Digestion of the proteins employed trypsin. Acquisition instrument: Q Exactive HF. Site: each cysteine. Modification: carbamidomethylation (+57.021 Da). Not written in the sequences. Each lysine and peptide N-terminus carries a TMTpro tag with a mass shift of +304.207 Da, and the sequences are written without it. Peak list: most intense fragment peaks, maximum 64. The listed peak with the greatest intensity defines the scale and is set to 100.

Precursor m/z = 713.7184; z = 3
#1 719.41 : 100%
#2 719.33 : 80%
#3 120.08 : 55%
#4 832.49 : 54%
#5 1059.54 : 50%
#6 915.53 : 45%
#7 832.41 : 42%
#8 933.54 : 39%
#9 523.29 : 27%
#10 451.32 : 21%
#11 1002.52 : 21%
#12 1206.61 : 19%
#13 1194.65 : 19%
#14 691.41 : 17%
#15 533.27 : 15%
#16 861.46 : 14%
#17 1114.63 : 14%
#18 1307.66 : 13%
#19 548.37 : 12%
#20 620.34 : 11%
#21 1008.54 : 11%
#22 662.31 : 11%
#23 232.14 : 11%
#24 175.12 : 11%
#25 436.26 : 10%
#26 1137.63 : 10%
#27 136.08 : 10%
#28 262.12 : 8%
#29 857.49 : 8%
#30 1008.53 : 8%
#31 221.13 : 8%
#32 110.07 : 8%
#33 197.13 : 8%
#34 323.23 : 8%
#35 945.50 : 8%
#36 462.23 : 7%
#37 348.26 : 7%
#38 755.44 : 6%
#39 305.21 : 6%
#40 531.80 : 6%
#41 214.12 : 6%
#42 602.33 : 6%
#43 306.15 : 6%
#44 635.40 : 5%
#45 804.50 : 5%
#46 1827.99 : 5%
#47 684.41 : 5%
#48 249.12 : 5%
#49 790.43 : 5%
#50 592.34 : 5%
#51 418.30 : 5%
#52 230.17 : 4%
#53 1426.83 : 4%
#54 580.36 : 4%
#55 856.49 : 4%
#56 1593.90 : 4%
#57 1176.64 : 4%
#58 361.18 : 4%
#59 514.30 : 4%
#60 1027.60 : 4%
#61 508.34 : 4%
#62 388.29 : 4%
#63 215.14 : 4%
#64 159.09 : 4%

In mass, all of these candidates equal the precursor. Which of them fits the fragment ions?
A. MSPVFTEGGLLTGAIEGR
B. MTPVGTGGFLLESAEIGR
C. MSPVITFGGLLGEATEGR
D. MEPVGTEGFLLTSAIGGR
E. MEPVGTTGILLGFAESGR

Answer: C, MSPVITFGGLLGEATEGR. Matched fragment ions of the b and y series: 8 for A, 3 for B, 21 for C, 3 for D and 4 for E.

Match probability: 99%
Labelled peaks: 175.12: y1; 232.14: y2; 361.18: y3; 462.23: y4; 533.27: y5; 662.31: y6; 719.33: y7; 832.41: y8; 945.50: y9; 1002.52: y10; 1059.54: y11; 1206.61: y12; 1307.66: y13; 436.26: b1; 523.29: b2; 620.34: b3; 719.41: b4; 832.49: b5; 933.54: b6; 1137.63: b8; 1194.65: b9; 602.33: b3-H2O; 915.53: b6-H2O; 1176.64: b9-H2O; 592.34: a3; 691.41: a4; 804.50: a5; 197.13: internal PV; 215.14: internal IT; 221.13: internal TF-CO; 249.12: internal TF; 262.12: internal FGG; 306.15: internal TFG; 120.08: imm F; 305.21: cleaved tag